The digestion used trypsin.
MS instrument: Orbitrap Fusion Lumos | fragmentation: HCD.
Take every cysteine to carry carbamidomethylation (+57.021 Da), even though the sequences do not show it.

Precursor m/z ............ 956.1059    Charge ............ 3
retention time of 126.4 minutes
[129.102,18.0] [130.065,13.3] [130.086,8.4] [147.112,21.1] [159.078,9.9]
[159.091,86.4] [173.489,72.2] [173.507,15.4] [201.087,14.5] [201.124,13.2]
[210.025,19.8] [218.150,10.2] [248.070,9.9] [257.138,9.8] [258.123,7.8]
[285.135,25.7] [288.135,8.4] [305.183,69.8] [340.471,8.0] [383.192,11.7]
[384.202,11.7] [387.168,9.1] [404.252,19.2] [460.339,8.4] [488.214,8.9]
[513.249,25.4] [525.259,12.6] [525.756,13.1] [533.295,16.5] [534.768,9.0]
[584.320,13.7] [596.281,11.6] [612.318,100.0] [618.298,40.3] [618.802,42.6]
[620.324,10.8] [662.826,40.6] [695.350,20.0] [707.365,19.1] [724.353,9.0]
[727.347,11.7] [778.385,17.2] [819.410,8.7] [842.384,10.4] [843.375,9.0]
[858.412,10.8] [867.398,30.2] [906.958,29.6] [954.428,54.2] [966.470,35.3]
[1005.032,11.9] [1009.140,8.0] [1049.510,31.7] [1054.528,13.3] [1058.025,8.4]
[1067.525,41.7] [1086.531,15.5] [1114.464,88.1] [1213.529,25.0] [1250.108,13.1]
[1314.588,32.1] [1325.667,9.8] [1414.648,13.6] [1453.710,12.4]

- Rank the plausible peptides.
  {"HFVEVPEGATWAEVTVCSCSSEVSAK": "99%"}

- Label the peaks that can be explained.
  129.102 = y1-H2O | 130.086 = y1-NH3 | 147.112 = y1 | 159.078 = int SA | 159.091 = W immonium | 201.087 = int AE | 201.124 = y2-NH3 | 218.150 = y2 | 248.070 = int CS | 257.138 = a2 | 258.123 = int WA | 285.135 = b2 | 288.135 = int TW | 305.183 = y3 | 383.192 = int VPEG | 384.202 = b3 | 387.168 = int WAE | 404.252 = y4 | 488.214 = int TWAE | 513.249 = b4 | 525.259 = b10-H2O 2+ | 525.756 = b10-H2O 2+ isotope | 533.295 = y5 | 584.320 = a5 | 612.318 = b5 | 618.298 = b11-H2O 2+ | 618.802 = b11-H2O 2+ isotope | 620.324 = y6 | 662.826 = b12 2+ | 707.365 = y7 | 727.347 = b13 2+ | 867.398 = y8 | 954.428 = y9 | 966.470 = b9 | 1049.510 = b10-H2O | 1067.525 = b10 | 1114.464 = y10 | 1213.529 = y11 | 1314.588 = y12 | 1453.710 = b13

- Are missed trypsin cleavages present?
  None present.